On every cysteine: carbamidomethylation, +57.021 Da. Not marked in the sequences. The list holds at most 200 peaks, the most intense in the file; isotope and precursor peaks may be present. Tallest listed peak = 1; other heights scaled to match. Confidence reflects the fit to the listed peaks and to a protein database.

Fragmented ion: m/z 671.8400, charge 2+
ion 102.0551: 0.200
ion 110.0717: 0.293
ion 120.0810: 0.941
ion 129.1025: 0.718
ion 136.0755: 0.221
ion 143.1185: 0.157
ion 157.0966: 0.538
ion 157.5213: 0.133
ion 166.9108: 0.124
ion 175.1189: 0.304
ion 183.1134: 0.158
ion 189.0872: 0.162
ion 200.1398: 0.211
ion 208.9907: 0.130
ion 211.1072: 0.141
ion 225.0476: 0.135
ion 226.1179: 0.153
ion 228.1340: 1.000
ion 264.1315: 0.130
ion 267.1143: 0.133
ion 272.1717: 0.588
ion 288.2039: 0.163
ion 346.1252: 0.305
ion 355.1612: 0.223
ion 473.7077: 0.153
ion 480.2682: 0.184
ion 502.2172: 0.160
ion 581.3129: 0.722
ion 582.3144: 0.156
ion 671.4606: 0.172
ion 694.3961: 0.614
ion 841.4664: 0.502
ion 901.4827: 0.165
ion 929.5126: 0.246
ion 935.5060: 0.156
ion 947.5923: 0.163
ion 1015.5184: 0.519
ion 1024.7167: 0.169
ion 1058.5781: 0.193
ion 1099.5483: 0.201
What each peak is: y1+ 175.1189 | y2+ 272.1717 | y4+ 480.2682 | y5+ 581.3129 | y6+ 694.3961 | y7+ 841.4664 | y9+ 1099.5483 | b1+ 157.0966 | b4+ 502.2172 | b2-H2O+ 226.1179 | b3-H2O+ 355.1612 | a1+ 129.1025 | internal-SEE 346.1252 | E immonium 102.0551 | H immonium 110.0717 | F immonium 120.0810 | y5+ iso1 582.3144
Sequence: (carb)-LSEEFLTAHPR
Posterior probability: 0.99
Precursor mass error: -1.7 ppm
Bond coverage: 8 of 10
Protein: Tubulin-specific chaperone E (TBCE, Q15813)
Location: 407-417
Species: Homo sapiens
Precursor neutral mass: 1341.665 Da
Residues the ladder does not order: A8-H9

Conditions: The sample under study is from Homo sapiens. The sample was digested using trypsin. The experiment used HCD for fragmentation.